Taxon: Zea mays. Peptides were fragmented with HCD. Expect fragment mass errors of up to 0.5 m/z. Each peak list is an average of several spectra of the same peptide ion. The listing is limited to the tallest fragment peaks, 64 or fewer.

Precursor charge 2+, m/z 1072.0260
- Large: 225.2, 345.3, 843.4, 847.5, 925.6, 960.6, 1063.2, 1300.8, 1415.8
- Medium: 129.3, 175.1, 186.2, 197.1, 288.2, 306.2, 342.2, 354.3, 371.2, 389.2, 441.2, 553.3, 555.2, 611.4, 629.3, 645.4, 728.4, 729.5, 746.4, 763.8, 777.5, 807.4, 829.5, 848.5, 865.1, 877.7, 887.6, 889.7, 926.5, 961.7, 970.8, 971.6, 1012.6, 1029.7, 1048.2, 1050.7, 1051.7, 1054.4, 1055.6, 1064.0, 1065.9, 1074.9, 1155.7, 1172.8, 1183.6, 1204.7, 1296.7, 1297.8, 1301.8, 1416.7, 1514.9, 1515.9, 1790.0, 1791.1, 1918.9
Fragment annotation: y1 (175.1), y2 (288.2), y3 (345.3), y6 (645.4), y7 (746.4), y8 (847.5), y9 (960.6), y11 (1172.8), y12 (1300.8), y13 (1415.8), y14 (1514.9), y17 (1790.0), y18 (1918.9), b2 (225.2), b3 (354.3), b4 (441.2), b6 (629.3), b8 (843.4), b11 (1183.6), b12 (1296.7), y8-H2O (829.5), y10-H2O (1055.6), y11-NH3 (1155.7), b6-H2O (611.4), a2 (197.1), b7 or y7-H2O (728.4), p-H2O++ (1063.2), y8 13C (848.5), y9 13C (961.7), b12 13C (1297.8), y12 13C (1301.8), y13 13C (1416.7), y14 13C (1515.9), y17 13C (1791.1)
Likeliest peptide: HSESGMVDQVLLTTNADGLR 99%
PTMs: none | Formula: C88H147N27O33S | Bonds covered: 14 of 19 | Residues the ladder does not order: H1-S2, G5-M6, V10-L11, N15-D17